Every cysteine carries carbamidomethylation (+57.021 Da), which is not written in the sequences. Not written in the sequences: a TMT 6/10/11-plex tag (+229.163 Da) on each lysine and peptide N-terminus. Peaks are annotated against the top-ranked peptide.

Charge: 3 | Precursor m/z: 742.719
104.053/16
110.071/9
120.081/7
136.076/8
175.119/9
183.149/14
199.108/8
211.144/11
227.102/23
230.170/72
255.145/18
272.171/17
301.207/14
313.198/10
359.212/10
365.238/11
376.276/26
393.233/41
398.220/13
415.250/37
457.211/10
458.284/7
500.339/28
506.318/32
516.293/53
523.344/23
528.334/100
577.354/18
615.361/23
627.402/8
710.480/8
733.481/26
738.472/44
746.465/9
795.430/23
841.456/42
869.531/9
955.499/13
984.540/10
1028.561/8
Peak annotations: 175.119 -> y1 +R, 272.171 -> y2 +P, 516.293 -> y4 +PF, 615.361 -> y5 +V, 841.456 -> y7 +PE, 955.499 -> y8 +N, 301.207 -> b1 +A, 415.250 -> b2 +N, 528.334 -> b3 +I, 738.472 -> b5 +PI, 984.540 -> b7 +MD, 255.145 -> y2-17, 398.220 -> b2-17, 500.339 -> a3, 710.480 -> a5, 183.149 -> internal IP-28, 199.108 -> internal PE-28, 211.144 -> internal IP, 227.102 -> internal PE, 457.211 -> internal PIMD, 104.053 -> M immonium, 120.081 -> F immonium, 230.170 -> intact tag
ID: ANIPIMDTGENPEVPFPR 0.99
Monoisotopic mass: 2225.1353 Da
Matched intensity: 68%
Backbone bonds with an ion: 11 of 17
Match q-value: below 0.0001
Protein: V-type proton ATPase 116 kDa subunit a 1 (Atp6v0a1, P25286)
Order taken from the database: P4-I5, M6-D7, T8-E10, P12-E13, P15-F16

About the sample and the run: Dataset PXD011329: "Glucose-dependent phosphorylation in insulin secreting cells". The sample originates from Rattus norvegicus. Experimental condition: strain: INS-1E; material: cell lysate; medium: Krebs-Ringer bicarbonate HEPES buffer; multiplexed conditions: high glucose 16.7 mM and low glucose 2.5 mM at 5, 30 and 60 min. Proteins were cut into peptides with trypsin. Data acquired on LTQ Orbitrap Elite.